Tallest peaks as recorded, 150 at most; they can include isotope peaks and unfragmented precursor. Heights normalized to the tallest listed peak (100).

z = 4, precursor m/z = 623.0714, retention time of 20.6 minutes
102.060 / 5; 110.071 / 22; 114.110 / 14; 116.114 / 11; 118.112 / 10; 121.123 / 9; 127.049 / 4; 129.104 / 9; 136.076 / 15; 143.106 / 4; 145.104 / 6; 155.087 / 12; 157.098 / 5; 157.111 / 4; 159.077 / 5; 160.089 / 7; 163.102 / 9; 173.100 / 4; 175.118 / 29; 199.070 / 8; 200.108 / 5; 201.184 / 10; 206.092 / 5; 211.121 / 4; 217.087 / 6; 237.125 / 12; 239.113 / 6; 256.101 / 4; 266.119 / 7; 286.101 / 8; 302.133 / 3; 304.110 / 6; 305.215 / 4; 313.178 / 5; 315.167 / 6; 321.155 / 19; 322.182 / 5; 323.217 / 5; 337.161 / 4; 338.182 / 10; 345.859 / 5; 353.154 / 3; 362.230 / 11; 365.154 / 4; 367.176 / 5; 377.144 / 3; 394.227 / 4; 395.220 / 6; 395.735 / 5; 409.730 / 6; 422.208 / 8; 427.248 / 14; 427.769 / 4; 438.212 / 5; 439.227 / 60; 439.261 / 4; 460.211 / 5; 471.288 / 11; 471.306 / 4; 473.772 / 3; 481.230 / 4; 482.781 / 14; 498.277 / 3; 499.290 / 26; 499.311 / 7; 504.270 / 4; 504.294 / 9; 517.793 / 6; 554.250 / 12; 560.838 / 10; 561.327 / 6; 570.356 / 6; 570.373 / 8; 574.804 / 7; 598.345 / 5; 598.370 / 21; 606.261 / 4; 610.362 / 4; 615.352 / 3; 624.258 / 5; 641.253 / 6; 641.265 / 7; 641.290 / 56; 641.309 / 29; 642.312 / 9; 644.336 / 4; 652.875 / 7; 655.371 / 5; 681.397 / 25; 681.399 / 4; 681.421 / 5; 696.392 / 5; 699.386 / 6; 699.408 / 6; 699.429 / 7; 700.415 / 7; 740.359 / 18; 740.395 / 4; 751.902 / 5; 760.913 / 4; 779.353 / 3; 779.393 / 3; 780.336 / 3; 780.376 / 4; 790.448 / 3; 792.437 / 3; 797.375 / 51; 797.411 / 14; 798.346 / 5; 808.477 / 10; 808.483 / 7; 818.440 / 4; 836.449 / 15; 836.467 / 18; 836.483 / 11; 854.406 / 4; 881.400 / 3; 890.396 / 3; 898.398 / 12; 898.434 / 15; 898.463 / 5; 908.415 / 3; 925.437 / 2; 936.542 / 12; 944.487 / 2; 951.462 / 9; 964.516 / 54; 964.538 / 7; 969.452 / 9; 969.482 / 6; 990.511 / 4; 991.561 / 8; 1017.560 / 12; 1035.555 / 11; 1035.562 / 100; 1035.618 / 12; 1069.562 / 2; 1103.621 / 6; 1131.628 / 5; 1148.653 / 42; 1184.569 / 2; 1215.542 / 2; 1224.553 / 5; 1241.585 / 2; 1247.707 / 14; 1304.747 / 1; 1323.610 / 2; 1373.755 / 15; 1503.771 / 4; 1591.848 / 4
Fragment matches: y1+ +R at 175.118, y2+ +Y at 338.182, y3+ +T at 439.227, y4+ +D at 554.250, y5+ +S at 641.290, y6+ +V at 740.359, y7+ +G at 797.375, y8+ +T at 898.434, y9+ +A at 969.452, b1+ +[iTRAQ8plex]-G at 362.230, b2+ +H at 499.290, b3+ +V at 598.370, b4+ +T at 699.408, b5+ +H at 836.467, b6+ +Q at 964.516, b6+++ at 322.182, b7+ +A at 1035.562, b7+++ at 345.859, b8+ +L at 1148.653, b9+ +V at 1247.707, b10+ +G at 1304.747, b10++ at 652.875, b11++ +S at 696.392, b12++ +E at 760.913, b13+ +A at 1591.848, y2-NH3+ at 321.155, y3-NH3+ at 422.208, y7-H2O+ at 779.353, y8-NH3+ at 881.400, y9-H2O+ at 951.462, y12-H2O+ at 1224.553, y13-H2O+ at 1323.610, b4-H2O+ at 681.397, b5-H2O+ at 818.440, b5-H2O++ at 409.730, b7-H2O+ at 1017.560, b8-NH3+ at 1131.628, b9-H2O++ at 615.352, b11-H2O+ at 1373.755, b12-NH3+ at 1503.771, b12-H2O++ at 751.902, a2+ at 471.306, a3+ at 570.373, a5+ at 808.477, internal-VG-CO at 129.104, internal-VG at 157.098, internal-TG at 159.077, internal-TH at 239.113, internal-EAT at 302.133, internal-HQA at 337.161, internal-THQA at 438.212, H immonium at 110.071, Y immonium at 136.076, intact tag at 305.215, tag reporter at 114.110, tag reporter at 116.114, tag reporter at 118.112, tag reporter at 121.123
Peptide matches:
1. [iTRAQ8plex]-GHVTHQALVGSEATGVSDTYR	confident
Mods: an iTRAQ 8-plex tag on the N-terminus
Calculated mass: 2488.2613 Da
Precursor mass error: -1.9 ppm
Matched intensity: 60%
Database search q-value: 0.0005
Measured neutral mass: 2488.256 Da

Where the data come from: The sample was sourced from Felis catus. Cleaved with trypsin. Instrument of acquisition: TripleTOF 5600.